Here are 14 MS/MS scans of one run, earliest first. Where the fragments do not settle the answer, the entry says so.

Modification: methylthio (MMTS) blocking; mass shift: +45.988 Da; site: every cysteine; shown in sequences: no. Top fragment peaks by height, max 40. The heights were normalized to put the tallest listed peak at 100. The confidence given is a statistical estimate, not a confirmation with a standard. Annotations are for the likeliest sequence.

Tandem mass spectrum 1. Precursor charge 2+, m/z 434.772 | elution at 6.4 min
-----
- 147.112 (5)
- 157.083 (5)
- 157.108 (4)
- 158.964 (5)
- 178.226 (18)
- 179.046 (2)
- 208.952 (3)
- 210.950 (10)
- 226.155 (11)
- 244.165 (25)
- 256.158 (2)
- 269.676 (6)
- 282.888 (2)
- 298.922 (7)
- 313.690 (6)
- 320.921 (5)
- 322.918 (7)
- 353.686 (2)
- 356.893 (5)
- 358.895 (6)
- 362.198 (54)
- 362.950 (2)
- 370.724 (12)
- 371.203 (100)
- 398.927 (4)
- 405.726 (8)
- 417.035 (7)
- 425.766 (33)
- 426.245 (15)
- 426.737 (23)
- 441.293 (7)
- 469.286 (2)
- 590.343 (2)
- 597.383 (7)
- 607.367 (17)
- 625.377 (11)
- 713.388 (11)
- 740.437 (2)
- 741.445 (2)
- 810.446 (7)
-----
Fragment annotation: 147.112 (y1 +K); 244.165 (y2 +P); 441.293 (b4); 269.676 (b5++ +P); 625.377 (b6 +S); 226.155 (y2-H2O); 607.367 (b6-H2O); 597.383 (a6); 425.766 (prec-H2O++)
Potential peptides:
1. RVGKPSPK, confident, 98%
Theoretical neutral mass: 867.5290 Da | Backbone bonds with an ion: 4 of 7

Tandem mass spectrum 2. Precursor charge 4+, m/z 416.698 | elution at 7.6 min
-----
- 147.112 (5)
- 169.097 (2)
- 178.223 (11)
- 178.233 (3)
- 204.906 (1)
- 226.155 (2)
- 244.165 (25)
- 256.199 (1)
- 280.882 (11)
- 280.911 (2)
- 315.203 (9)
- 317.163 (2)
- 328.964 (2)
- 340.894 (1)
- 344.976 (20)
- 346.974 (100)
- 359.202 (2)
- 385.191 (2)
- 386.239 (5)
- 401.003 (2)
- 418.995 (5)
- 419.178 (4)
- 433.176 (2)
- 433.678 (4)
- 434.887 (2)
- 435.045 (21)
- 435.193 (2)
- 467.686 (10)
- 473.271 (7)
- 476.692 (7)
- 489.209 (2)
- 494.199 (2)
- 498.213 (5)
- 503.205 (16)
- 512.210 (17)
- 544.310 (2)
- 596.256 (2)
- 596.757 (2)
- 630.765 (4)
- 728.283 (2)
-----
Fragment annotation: 147.112 (y1 +K); 244.165 (y2 +P); 315.203 (y3 +A); 386.239 (y4 +A); 473.271 (y5 +S); 544.310 (y6 +A); 728.283 (b6); 433.176 (b7++ +H); 476.692 (b8++ +S); 512.210 (b9++ +A); 596.256 (b11++ +PA); 226.155 (y2-H2O); 467.686 (b8-H2O++); 503.205 (b9-H2O++); 630.765 (b12-H2O++); 596.757 (b11++ isotope)
Potential peptides:
1. DSNHHHHSAPASAAPK, confident, 99%
Theoretical neutral mass: 1662.7611 Da | Backbone bonds with an ion: 10 of 15

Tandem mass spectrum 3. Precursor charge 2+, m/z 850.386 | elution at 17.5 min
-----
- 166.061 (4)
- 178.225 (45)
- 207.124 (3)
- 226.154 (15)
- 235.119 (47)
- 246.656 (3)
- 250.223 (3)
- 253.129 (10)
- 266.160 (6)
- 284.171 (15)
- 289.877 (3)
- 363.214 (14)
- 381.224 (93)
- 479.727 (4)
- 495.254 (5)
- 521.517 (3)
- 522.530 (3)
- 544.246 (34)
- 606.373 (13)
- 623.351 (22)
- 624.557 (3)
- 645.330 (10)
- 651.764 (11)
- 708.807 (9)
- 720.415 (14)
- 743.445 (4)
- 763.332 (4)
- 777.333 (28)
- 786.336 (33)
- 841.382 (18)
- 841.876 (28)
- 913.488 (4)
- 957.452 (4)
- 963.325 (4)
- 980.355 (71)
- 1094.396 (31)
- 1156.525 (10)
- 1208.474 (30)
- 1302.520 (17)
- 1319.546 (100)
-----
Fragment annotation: 284.171 (y2 +HK); 381.224 (y3 +P); 606.373 (y5 +PK); 720.415 (y6 +N); 1156.525 (y10); 544.246 (b5); 980.355 (b9); 1094.396 (b10 +N); 1319.546 (b12 +PK); 708.807 (b13++ +P); 777.333 (b14++ +H); 266.160 (y2-H2O); 363.214 (y3-H2O); 763.332 (y14-H2O++); 963.325 (b9-NH3); 1302.520 (b12-NH3); 651.764 (b12-NH3++); 841.382 (prec-H2O++); 841.876 (prec-NH3++); 207.124 (int PH-CO); 226.154 (int PK); 235.119 (int PH)
Potential peptides:
1. RNSADCATDNPKPHK, fairly confident, 90%
Theoretical neutral mass: 1698.7566 Da | Backbone bonds with an ion: 6 of 14

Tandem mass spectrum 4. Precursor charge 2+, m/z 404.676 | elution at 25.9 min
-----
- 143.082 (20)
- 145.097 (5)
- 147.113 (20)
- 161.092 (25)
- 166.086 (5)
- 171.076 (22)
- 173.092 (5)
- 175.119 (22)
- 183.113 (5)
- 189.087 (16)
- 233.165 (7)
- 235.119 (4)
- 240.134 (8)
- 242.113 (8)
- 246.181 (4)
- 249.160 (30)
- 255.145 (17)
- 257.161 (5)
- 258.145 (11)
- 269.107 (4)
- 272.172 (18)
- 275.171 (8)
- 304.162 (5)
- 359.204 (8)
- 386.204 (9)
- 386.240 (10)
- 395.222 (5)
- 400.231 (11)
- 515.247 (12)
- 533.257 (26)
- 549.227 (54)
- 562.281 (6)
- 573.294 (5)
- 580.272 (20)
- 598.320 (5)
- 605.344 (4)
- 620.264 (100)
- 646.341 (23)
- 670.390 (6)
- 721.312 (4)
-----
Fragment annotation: 175.119 (y1 +R); 272.172 (y2 +P); 400.231 (y3 +Q); 549.227 (y4 +C); 620.264 (y5 +A); 721.312 (y6 +T); 189.087 (b2 +ST); 255.145 (y2-NH3); 171.076 (b2-H2O); 242.113 (b3-H2O); 161.092 (a2); 145.097 (int TA-CO); 173.092 (int TA)
Potential peptides:
1. STACQPR, confident, 99%
Theoretical neutral mass: 807.3367 Da | Backbone bonds with an ion: 6 of 6

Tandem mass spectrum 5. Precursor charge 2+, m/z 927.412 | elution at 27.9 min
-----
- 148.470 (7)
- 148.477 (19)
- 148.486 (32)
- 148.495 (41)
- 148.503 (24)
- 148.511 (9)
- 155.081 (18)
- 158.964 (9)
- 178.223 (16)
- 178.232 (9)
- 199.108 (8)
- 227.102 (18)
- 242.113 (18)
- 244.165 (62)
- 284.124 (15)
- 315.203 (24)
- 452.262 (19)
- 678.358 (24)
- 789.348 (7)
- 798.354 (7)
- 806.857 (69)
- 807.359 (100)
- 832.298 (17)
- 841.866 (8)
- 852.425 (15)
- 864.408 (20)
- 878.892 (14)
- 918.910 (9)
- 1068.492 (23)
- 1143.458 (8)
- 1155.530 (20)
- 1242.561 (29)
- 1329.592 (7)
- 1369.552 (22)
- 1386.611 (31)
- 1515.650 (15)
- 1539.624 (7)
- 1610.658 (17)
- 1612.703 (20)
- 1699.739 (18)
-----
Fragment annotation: 244.165 (y2 +PK); 315.203 (y3 +A); 452.262 (y4 +H); 678.358 (y6 +PE); 852.425 (y8 +SS); 1068.492 (y10 +SE); 1155.530 (y11 +S); 1242.561 (y12 +S); 1329.592 (y13 +S); 1386.611 (y14 +G); 1515.650 (y15 +E); 1612.703 (y16 +P); 806.857 (y16++); 1699.739 (y17 +S); 155.081 (b2 +GP); 242.113 (b3 +S); 1539.624 (b16); 1610.658 (b17 +A); 841.866 (y17-NH3++); 199.108 (int PE-CO); 227.102 (int PE); 284.124 (int PEG); 807.359 (y16++ isotope)
Potential peptides:
1. GPSPEGSSSSESSPEHAPK, confident, 99%
Theoretical neutral mass: 1852.8075 Da | Backbone bonds with an ion: 13 of 18

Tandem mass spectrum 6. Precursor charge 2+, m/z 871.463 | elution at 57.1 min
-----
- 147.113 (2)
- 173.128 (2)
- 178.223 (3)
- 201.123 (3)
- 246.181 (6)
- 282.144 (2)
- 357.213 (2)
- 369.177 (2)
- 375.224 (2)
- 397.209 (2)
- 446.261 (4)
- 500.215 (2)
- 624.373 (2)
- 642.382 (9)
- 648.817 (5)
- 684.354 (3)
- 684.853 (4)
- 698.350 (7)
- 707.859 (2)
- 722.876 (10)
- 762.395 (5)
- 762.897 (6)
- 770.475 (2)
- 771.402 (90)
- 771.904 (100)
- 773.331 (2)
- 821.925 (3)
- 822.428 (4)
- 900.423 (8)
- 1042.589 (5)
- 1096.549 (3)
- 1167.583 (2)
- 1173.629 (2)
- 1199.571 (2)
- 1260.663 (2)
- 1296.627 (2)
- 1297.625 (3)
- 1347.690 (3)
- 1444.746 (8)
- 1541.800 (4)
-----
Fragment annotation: 147.113 (y1 +K); 246.181 (y2 +V); 375.224 (y3 +E); 446.261 (y4 +A); 642.382 (y6 +PV); 770.475 (y7 +K); 1042.589 (y10 +GSQ); 1173.629 (y11 +M); 1260.663 (y12 +S); 1347.690 (y13 +S); 1444.746 (y14 +P); 722.876 (y14++); 1541.800 (y15 +P); 771.402 (y15++); 821.925 (y16++ +T); 201.123 (b2 +VT); 684.354 (b14++); 357.213 (y3-H2O); 624.373 (y6-H2O); 762.395 (y15-H2O++); 762.897 (y15-NH3++); 173.128 (a2); 282.144 (int PPS); 369.177 (int PPSS); 397.209 (int PVAE); 500.215 (int PPSSM); 684.853 (b14++ isotope); 771.904 (y15++ isotope); 822.428 (y16++ isotope)
Potential peptides:
1. VTPPSSMGSQKPVAEVK, confident, 99%
Theoretical neutral mass: 1740.9080 Da | Backbone bonds with an ion: 13 of 16

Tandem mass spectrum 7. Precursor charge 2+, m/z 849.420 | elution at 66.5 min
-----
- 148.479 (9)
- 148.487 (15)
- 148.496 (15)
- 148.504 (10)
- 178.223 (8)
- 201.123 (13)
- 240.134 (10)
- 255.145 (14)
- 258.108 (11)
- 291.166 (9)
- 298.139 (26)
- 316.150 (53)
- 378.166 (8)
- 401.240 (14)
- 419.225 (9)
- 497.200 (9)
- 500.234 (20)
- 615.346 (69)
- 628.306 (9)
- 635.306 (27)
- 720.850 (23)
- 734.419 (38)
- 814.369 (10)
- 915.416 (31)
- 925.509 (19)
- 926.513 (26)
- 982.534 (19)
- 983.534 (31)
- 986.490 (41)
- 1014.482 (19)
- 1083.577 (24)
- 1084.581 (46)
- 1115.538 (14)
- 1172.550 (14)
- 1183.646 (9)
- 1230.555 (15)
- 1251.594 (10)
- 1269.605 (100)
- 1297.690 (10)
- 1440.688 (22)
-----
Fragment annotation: 628.306 (y5); 814.369 (y7 +AD); 915.416 (y8 +T); 1014.482 (y9 +V); 1172.550 (y11 +SA); 1269.605 (y12 +P); 635.306 (y12++); 201.123 (b2 +VT); 316.150 (b3 +D); 1251.594 (y12-H2O); 298.139 (b3-H2O)
Potential peptides:
1. VTDLPSAVTADQESHK, confident, 99%
Theoretical neutral mass: 1696.8268 Da | Backbone bonds with an ion: 8 of 15

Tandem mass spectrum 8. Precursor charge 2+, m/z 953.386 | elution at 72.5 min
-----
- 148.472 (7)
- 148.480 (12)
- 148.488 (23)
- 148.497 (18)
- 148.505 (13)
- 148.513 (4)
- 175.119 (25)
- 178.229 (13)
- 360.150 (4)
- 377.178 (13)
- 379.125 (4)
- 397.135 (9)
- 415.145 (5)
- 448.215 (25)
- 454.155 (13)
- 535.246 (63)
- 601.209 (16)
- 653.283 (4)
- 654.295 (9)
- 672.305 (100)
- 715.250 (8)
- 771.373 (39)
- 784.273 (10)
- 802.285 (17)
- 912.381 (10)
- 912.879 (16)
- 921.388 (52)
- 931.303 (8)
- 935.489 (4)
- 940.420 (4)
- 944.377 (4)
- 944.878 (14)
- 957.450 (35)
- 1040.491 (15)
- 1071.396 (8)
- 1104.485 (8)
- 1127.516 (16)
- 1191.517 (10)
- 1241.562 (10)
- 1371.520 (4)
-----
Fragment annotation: 175.119 (y1 +R); 377.178 (y3 +SD); 448.215 (y4 +A); 535.246 (y5 +S); 672.305 (y6 +H); 771.373 (y7 +V); 957.450 (y8 +W); 1104.485 (y9 +M[Oxidation]); 1191.517 (y10 +S); 653.283 (y11++ +N); 415.145 (b4); 601.209 (b6 +GE); 715.250 (b7 +N); 802.285 (b8 +S); 1371.520 (b12); 360.150 (y3-NH3); 654.295 (y6-H2O); 940.420 (y8-NH3); 1040.491 (y9-CH4SO); 1127.516 (y10-CH4SO); 1241.562 (y11-CH4SO); 397.135 (b4-H2O); 454.155 (b5-H2O); 784.273 (b8-H2O); 931.303 (b9-H2O); 1071.396 (b10-CH4SO); 921.388 (prec-CH4SO++); 944.377 (prec-H2O++); 944.878 (prec-NH3++)
Potential peptides:
1. [Gln->pyro-Glu]-QESSGENSM[Oxidation]WVHSASDR, confident, 99%
Theoretical neutral mass: 1904.7595 Da | Backbone bonds with an ion: 11 of 16

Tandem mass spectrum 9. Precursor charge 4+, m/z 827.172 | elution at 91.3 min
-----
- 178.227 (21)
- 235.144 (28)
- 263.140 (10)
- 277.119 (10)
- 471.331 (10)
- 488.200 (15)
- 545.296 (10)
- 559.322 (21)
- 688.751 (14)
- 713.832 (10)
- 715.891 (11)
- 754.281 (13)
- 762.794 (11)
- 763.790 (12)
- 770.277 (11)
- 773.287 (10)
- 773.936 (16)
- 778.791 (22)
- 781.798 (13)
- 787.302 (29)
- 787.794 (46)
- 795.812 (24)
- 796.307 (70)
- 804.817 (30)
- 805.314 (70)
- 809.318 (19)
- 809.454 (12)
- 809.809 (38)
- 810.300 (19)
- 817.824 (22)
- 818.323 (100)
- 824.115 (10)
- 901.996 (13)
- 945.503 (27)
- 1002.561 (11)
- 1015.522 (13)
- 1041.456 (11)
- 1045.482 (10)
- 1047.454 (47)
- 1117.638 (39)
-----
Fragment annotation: 545.296 (y5); 1117.638 (y10); 559.322 (y10++); 773.936 (y14++); 809.454 (y15++ +A); 901.996 (y17++ +NA); 945.503 (y18++ +S); 263.140 (b2 +YV); 715.891 (y13-NH3++); 235.144 (a2); 488.200 (int PSSTD)
Potential peptides:
1. YVPSSTDSPGPSQISNAAVQTTPPHLKPATEK, tentative, 60%

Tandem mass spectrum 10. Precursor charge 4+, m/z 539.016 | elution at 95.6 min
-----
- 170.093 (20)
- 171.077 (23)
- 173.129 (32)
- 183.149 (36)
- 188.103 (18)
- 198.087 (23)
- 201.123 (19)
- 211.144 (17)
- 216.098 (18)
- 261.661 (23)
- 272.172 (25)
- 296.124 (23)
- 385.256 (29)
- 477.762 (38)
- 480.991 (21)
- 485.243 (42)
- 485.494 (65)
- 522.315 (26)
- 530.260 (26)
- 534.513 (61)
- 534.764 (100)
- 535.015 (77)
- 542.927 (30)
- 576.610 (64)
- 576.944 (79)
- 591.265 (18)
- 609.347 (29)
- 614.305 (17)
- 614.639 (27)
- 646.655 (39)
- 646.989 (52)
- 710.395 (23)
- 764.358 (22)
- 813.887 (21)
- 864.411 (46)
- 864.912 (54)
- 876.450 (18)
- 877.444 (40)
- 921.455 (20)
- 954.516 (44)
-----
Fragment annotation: 272.172 (y2 +PR); 385.256 (y3 +L); 522.315 (y4 +H); 261.661 (y4++); 609.347 (y5 +S); 710.395 (y6 +T); 954.516 (y8 +PF); 477.762 (y8++); 813.887 (y14++); 542.927 (y14+++); 864.411 (y15++ +T); 576.610 (y15+++); 614.305 (y16+++ +L); 646.655 (y17+++ +P); 485.243 (y17++++); 216.098 (b2 +QS); 198.087 (b2-H2O); 296.124 (b3-NH3); 591.265 (b11-H2O++); 188.103 (a2); 534.513 (prec-H2O++++); 534.764 (prec-NH3++++); 183.149 (int PL-CO); 211.144 (int PL); 485.494 (y17++++ isotope); 535.015 (prec-NH3++++ isotope); 576.944 (y15+++ isotope); 614.639 (y16+++ isotope); 646.989 (y17+++ isotope); 864.912 (y15++ isotope)
Potential peptides:
1. QSPLTYEDHGAPFTSHLPR, confident, 99%
Theoretical neutral mass: 2152.0338 Da | Backbone bonds with an ion: 10 of 18

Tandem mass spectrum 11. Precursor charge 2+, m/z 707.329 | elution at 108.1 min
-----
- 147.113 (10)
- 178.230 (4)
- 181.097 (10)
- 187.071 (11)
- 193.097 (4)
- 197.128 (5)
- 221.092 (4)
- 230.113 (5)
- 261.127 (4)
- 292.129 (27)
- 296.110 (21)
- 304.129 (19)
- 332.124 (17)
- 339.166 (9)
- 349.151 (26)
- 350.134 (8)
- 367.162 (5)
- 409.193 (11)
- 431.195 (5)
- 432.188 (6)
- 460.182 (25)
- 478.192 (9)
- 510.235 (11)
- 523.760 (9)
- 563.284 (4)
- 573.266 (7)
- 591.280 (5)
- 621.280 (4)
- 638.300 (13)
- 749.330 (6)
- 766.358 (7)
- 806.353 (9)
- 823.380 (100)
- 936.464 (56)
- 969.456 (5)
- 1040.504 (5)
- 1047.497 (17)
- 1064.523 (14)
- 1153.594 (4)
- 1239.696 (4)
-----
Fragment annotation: 147.113 (y1 +K); 296.110 (y2 +C); 409.193 (y3 +L); 638.300 (y5 +QT); 766.358 (y6 +Q); 823.380 (y7 +G); 936.464 (y8 +L); 1064.523 (y9 +Q); 187.071 (b2 +EG); 350.134 (b3 +Y); 478.192 (b4 +Q); 591.280 (b5 +L); 749.330 (y6-NH3); 806.353 (y7-NH3); 1047.497 (y9-NH3); 523.760 (y9-H2O++); 332.124 (b3-H2O); 460.182 (b4-H2O); 573.266 (b5-H2O); 563.284 (a5); 193.097 (int GY-CO); 221.092 (int GY); 230.113 (int QT); 292.129 (int YQ); 349.151 (int GYQ)
Potential peptides:
1. EGYQLGQQTLCK, confident, 99%
Theoretical neutral mass: 1412.6428 Da | Backbone bonds with an ion: 9 of 11

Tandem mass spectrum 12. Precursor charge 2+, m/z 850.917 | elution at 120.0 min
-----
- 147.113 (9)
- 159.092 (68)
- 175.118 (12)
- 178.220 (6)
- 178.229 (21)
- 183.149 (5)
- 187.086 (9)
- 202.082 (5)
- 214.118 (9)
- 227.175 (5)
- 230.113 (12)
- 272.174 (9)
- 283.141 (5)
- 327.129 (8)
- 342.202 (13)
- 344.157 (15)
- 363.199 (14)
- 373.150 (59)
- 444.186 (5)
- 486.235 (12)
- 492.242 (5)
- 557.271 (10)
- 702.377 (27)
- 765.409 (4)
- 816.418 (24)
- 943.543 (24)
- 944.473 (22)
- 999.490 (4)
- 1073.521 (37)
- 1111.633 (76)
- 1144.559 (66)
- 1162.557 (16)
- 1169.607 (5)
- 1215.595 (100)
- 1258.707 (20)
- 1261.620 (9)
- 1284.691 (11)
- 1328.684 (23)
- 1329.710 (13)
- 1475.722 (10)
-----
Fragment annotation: 175.118 (y1 +R); 363.199 (y3 +TS); 492.242 (y4 +E); 702.377 (y6 +PI); 816.418 (y7 +N); 944.473 (y8 +Q); 1073.521 (y9 +E); 1144.559 (y10 +A); 1215.595 (y11 +A); 1328.684 (y12 +I); 373.150 (b3 +DAW); 486.235 (b4 +I); 557.271 (b5 +A); 159.092 (imm. W)
Potential peptides:
1. DAWIAAEQNPIETSR, confident, 99%
Theoretical neutral mass: 1699.8166 Da | Backbone bonds with an ion: 10 of 14

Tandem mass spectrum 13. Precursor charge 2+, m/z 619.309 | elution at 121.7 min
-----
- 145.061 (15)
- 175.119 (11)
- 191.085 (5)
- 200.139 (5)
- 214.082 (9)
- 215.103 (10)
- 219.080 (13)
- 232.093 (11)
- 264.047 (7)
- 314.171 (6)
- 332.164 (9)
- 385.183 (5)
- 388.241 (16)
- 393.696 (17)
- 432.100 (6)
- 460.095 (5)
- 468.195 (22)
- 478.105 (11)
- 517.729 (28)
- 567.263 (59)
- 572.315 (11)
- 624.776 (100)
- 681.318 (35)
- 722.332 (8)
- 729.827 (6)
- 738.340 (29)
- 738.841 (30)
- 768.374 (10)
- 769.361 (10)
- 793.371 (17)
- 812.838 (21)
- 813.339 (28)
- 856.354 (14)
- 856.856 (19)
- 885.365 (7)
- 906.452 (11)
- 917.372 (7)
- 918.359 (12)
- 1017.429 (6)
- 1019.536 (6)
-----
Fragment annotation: 722.332 (y6); 793.371 (y7 +A); 906.452 (y8 +L); 1019.536 (y9 +L); 219.080 (b2 +SM); 332.164 (b3 +L); 191.085 (a2)
Potential peptides:
1. SMLLAAQQVCK, fairly confident, 90%
Theoretical neutral mass: 1236.6029 Da | Backbone bonds with an ion: 4 of 10

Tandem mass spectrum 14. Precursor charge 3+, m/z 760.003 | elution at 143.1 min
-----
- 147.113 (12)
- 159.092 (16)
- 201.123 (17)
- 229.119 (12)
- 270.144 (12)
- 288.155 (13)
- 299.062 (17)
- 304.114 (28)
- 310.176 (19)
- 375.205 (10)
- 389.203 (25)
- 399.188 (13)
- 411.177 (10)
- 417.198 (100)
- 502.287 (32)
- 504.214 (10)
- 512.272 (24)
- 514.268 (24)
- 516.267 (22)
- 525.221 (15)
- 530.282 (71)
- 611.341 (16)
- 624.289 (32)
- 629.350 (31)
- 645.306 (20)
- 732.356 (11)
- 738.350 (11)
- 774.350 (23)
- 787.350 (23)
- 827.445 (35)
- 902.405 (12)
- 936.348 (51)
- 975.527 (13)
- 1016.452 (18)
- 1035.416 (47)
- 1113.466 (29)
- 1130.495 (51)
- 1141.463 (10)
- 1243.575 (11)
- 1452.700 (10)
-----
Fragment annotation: 147.113 (y1 +K); 310.176 (y2 +Y); 514.268 (y4 +GF); 645.306 (y5 +M); 774.350 (y6 +E); 902.405 (y7 +Q); 1016.452 (y8 +N); 1130.495 (y9 +N); 1243.575 (y10 +I); 411.177 (b3 +SWH); 525.221 (b4 +N); 624.289 (b5 +V); 787.350 (b6 +Y); 936.348 (b7 +C); 1035.416 (b8 +V); 1113.466 (y9-NH3); 159.092 (imm. W)
Potential peptides:
1. SWHNVYCVINNQEMGFYK, confident, 99%
Theoretical neutral mass: 2276.9806 Da | Backbone bonds with an ion: 14 of 17

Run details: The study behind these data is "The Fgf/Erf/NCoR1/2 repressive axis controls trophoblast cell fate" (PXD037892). Sample from Mus musculus. The proteins underwent trypsin digestion. Peptides were fragmented with HCD.